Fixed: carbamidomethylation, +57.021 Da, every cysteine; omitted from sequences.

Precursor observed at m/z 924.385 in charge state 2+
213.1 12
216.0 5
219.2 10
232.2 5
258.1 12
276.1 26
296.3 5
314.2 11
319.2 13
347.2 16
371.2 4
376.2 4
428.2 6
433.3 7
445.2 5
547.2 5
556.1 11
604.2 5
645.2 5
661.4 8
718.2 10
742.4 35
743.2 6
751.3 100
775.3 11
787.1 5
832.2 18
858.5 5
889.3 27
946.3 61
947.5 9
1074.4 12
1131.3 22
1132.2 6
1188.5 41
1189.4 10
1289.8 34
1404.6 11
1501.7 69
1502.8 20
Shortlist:
#1 MSGAPDTGGQGGGGGGGGGGGSGR (confidence 0.99)
Mods: none | Molecular formula: C68H110N28O31S | Intensity explained: 90% | Backbone bonds with an ion: 20 of 23 | Protein match: ER membrane protein complex subunit 10 (EMC10, Q5UCC4) | Residues: 239-262 | Protein's organism: Homo sapiens | Neutral mass: 1846.755 Da | Termini: one end was not made by the enzyme | Residues the ladder does not order: M1-S2, G23-R24
Peak labels: 219.2: b2, 232.2: y2, 258.1: b3-H2O, 276.1: b3, 319.2: y3, 347.2: b4, 376.2: y4, 433.3: y5, 445.2: y13^2, 547.2: y7, 604.2: y8, 645.2: y18^2, 661.4: y9, 718.2: y10, 742.4: y20-H2O^2, 751.3: y20^2, 775.3: y11, 787.1: y21^2, 832.2: y12, 889.3: y13, 946.3: y14, 947.5: y14 13C, 1074.4: y15, 1131.3: y16, 1132.2: y16 13C, 1188.5: y17, 1189.4: y17 13C, 1289.8: y18, 1404.6: y19, 1501.7: y20, 1502.8: y20 13C

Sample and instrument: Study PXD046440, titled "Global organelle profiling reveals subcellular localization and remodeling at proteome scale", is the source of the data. The study's record names Homo sapiens and Human coronavirus OC43. Experimental condition: strain: HEK293; material: cells. Digestion: trypsin. Spectra were recorded on Orbitrap Fusion Lumos using HCD fragmentation. MS2 resolution: low (0.5 m/z tolerance).